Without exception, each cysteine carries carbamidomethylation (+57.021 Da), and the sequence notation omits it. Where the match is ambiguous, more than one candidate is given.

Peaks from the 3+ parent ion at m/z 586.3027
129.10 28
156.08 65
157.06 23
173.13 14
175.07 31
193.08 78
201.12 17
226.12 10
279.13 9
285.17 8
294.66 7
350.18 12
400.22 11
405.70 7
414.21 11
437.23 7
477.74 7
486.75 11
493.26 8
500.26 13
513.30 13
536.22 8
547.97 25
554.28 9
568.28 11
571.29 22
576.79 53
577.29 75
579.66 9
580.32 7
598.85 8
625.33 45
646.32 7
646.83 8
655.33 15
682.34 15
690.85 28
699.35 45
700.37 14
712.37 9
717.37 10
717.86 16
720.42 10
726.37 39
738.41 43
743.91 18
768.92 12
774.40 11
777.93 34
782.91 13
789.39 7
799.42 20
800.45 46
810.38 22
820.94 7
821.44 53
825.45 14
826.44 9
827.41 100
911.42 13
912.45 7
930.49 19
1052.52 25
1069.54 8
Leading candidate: QRSQAQQPQKEAALSS
Conf.: confident
Modified residues: none; Calculated mass: 1755.8864 Da; Bond coverage: 12 of 15; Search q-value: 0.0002
Annotation: {"173.13": "int LS-CO", "175.07": "y2-H2O+", "193.08": "y2+", "201.12": "int LS", "226.12": "int QP", "285.17": "b2+", "350.18": "b6++", "400.22": "int KEAA", "405.70": "b7-NH3++", "414.21": "b7++", "500.26": "b4+", "571.29": "b5+", "577.29": "y6+", "625.33": "int PQKEAA", "646.32": "b11-H2O++", "646.83": "b11-NH3++", "655.33": "b11++", "690.85": "b12++", "699.35": "b6+", "717.37": "b13-H2O++", "717.86": "b13-NH3++", "726.37": "b13++", "774.40": "b14-NH3++", "782.91": "b14++", "799.42": "a7+", "810.38": "b7-NH3+", "826.44": "b15++", "827.41": "b7+", "930.49": "y9+", "1052.52": "b9+"}

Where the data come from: This one is from Homo sapiens. Sample details: strain: HEK 293T; extract: chymotrypsin digest. The sample was digested using chymotrypsin. Fragment spectra were generated by HCD and measured on Q Exactive.